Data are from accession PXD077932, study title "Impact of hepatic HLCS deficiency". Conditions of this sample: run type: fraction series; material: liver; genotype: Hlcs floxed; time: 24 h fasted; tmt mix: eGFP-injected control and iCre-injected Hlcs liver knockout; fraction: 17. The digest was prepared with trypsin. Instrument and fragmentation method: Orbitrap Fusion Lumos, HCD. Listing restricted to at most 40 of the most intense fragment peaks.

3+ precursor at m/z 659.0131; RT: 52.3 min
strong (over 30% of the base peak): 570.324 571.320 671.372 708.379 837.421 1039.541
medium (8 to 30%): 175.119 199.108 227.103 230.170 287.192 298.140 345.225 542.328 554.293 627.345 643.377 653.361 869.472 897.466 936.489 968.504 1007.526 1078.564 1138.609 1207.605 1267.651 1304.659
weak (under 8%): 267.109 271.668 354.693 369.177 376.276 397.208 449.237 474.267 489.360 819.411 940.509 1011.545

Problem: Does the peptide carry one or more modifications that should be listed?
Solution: Yes, it carries a TMT 6/10/11-plex tag on the N-terminus.

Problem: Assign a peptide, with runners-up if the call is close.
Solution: (tmt)-GPWTPEAAVEHPEAVR
Estimated probability: 0.99

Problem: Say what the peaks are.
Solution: 175.12 is y1 | 199.11 is int. TP | 227.10 is int. PE | 230.17 is whole tag | 267.11 is int. EH | 287.19 is b1 | 298.14 is int. PEA | 345.23 is y3 | 354.69 is y6(2+) | 369.18 is int. PEAA | 397.21 is int. PEAV | 474.27 is y4 | 542.33 is a3 | 554.29 is y5-NH3 | 570.32 is b3 | 571.32 is y5 | 643.38 is a4 | 653.36 is b4-H2O | 671.37 is b4 | 708.38 is y6 | 819.41 is y7-H2O | 837.42 is y7 | 869.47 is a6 | 897.47 is b6 | 936.49 is y8 | 940.51 is a7 | 968.50 is b7 | 1007.53 is y9 | 1011.55 is a8 | 1039.54 is b8 | 1078.56 is y10 | 1138.61 is b9 | 1207.61 is y11 | 1267.65 is b10 | 1304.66 is y12

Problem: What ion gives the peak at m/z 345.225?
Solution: Peak at m/z 345.225, assigned y3: the last 3 residues (AVR), charge 1+.